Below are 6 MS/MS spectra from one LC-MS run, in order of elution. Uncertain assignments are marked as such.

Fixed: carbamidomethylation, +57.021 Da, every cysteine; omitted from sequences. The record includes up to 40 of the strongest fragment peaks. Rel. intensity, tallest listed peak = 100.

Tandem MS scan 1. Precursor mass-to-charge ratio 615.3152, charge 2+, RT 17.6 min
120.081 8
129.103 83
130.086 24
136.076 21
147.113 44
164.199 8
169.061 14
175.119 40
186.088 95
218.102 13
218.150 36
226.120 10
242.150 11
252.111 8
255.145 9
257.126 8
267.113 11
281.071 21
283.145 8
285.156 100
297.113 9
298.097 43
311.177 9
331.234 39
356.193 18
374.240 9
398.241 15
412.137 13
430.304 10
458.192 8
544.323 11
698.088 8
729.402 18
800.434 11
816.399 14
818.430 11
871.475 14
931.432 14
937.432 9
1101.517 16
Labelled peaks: y1 = 175.119; b2-H2O = 226.120; y5 = 544.323; y7 = 729.402; y8 = 800.434; y9 = 871.475; y11 = 1101.517
Top hit: KDDAAGQAIANR, probability 0.90
Calculated monoisotopic mass: 1228.6160 Da
Share of listed intensity explained: 14%

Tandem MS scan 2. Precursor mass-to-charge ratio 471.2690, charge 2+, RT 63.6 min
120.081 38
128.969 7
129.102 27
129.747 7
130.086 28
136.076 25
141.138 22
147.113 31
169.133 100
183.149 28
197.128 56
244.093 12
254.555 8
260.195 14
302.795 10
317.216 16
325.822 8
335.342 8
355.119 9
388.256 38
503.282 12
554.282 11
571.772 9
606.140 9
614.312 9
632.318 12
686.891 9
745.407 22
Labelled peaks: y1-H2O = 129.102; y1-NH3 = 130.086; y1 = 147.113; a2 = 169.133; b2 = 197.128; y2 = 260.195; y3 = 388.256; b5 = 554.282; y5-H2O = 614.312; y5 = 632.318; y6 = 745.407
Top hit: VPIDEQLK, probability 0.95
Calculated monoisotopic mass: 940.5229 Da
Share of listed intensity explained: 59%

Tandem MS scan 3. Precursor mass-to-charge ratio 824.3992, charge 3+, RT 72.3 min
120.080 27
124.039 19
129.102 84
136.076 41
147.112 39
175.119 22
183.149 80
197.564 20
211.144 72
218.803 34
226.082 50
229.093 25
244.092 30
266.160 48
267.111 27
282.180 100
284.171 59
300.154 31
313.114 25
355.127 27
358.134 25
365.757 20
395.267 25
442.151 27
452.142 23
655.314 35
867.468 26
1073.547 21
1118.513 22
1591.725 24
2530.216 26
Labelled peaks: y1-H2O = 129.102; y1 = 147.112; b3 = 229.093; y2-H2O = 266.160; y2 = 284.171; b4 = 358.134; y5 = 655.314; y7 = 867.468
Top hit: GGNEEPIAIDLDHNEVINQEHK, probability 0.90
Calculated monoisotopic mass: 2470.1724 Da
Share of listed intensity explained: 30%

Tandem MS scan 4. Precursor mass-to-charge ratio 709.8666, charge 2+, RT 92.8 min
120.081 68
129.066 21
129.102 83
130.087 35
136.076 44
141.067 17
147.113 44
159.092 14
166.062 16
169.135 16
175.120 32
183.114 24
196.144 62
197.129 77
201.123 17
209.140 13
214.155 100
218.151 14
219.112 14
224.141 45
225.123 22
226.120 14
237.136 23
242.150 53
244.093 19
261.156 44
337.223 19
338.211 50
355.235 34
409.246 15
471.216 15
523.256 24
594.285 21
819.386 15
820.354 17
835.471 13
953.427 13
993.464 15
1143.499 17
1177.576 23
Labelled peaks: immonium F = 120.081; internal-AG = 129.066; y1-H2O = 129.102; y1-NH3 = 130.087; y1 = 147.113; a2 = 214.155; internal-AF = 219.112; b2-H2O = 224.141; b2-NH3 = 225.123; b2 = 242.150; internal-QD = 244.093; y2 = 261.156; b3-H2O = 337.223; b3-NH3 = 338.211; b3 = 355.235; b4-NH3 = 409.246; y4 = 523.256; y5 = 594.285; y7-NH3 = 820.354; y9 = 993.464; y11 = 1177.576
Top hit: QLLAGVQDAFN(+0.98)NK, probability 0.90; alternatively QLLAGVQDAFNN(+0.98)K, probability 0.05
Calculated monoisotopic mass: 1417.7201 Da
Share of listed intensity explained: 63%

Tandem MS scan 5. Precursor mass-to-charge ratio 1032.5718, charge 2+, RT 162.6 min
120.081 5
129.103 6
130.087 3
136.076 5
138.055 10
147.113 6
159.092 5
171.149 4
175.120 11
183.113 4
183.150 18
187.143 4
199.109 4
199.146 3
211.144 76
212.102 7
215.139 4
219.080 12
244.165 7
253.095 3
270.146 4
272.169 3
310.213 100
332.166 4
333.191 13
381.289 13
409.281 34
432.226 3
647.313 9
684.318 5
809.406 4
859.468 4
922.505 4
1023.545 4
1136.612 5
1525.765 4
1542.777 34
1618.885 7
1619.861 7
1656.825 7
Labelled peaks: internal-VV-CO = 171.149; y1 = 175.120; a2 = 183.150; internal-PT = 199.109; internal-VV = 199.146; b2 = 211.144; b3 = 310.213; y3 = 333.191; a4 = 381.289; b4 = 409.281; y6 = 647.313; internal-PTNEEL = 684.318; y8 = 859.468; y14-NH3 = 1525.765; y14 = 1542.777
Top hit: (+26.02)-LAVVIPTNEELVIAQDASR, probability 0.40

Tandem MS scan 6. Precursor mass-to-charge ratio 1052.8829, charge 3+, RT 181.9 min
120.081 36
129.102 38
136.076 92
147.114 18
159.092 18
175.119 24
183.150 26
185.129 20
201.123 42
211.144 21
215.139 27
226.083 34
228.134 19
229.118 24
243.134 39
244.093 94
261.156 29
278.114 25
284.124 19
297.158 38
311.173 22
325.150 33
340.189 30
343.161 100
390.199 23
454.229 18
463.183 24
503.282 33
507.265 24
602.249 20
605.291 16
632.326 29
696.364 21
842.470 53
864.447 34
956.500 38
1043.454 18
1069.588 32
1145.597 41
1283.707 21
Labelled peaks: y1-H2O = 129.102; immonium Y = 136.076; y1 = 147.114; internal-PI-CO = 183.150; internal-VT = 201.123; internal-PI = 211.144; internal-LT = 215.139; b2-H2O = 226.083; internal-NL = 228.134; internal-LD = 229.118; internal-IE = 243.134; b2 = 244.093; y2 = 261.156; internal-YN = 278.114; b3-H2O = 325.150; internal-PIE = 340.189; b3 = 343.161; y3 = 390.199; internal-NPIE = 454.229; y4 = 503.282; y5 = 632.326; y7 = 842.470; y8 = 956.500; b10 = 1043.454; y9 = 1069.588; y11 = 1283.707
Top hit: ENVVTDN(+0.98)GNVILDVYNLTILNPIELENK, probability 0.65; alternatively ENVVTDNGN(+0.98)VILDVYNLTILNPIELENK, probability 0.15

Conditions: The study covers Candida albicans and Proteus mirabilis HI4320. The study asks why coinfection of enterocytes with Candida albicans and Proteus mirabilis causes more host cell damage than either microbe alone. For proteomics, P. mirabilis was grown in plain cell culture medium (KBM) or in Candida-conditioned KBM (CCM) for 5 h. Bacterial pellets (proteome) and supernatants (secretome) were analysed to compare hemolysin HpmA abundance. Peptides were generated by digestion with trypsin. The mass spectrometer was Q Exactive HF.